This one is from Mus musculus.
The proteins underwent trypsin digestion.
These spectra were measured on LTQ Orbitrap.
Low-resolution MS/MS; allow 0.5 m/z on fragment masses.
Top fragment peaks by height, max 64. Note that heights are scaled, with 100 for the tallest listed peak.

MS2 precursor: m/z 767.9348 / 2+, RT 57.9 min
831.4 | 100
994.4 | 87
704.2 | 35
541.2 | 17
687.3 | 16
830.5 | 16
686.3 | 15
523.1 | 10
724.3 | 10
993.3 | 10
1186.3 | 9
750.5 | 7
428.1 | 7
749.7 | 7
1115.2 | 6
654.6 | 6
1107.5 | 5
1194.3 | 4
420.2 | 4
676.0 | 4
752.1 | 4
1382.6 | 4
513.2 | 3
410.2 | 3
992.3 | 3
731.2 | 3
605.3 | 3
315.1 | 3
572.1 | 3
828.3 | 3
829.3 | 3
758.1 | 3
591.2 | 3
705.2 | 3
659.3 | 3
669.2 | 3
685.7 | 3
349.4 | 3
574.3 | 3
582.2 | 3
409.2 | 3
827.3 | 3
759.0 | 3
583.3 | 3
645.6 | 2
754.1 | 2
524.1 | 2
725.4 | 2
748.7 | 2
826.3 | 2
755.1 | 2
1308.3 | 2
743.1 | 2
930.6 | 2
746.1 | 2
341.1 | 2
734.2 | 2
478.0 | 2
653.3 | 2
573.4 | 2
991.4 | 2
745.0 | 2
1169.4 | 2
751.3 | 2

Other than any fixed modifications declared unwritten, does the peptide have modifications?
Yes. Present: a heavy SILAC label on K14.

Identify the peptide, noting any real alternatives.
LINSLYPEGQAPVK(+6)
Confidence: firm
Other candidates: nothing close

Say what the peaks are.
341.1	b(3)
410.2	b(4)-H2O
420.2	y(4)
428.1	b(4)
513.2	a(5)
523.1	b(5)-H2O
541.2	b(5)
605.3	y(6)
686.3	b(6)-H2O
687.3	b(6)-NH3
704.2	b(6)
705.2	b(6) iso1
734.2	y(7)
831.4	y(8)
994.4	y(9)
1107.5	y(10)
1169.4	b(11)-NH3
1186.3	b(11)
1382.6	b(13)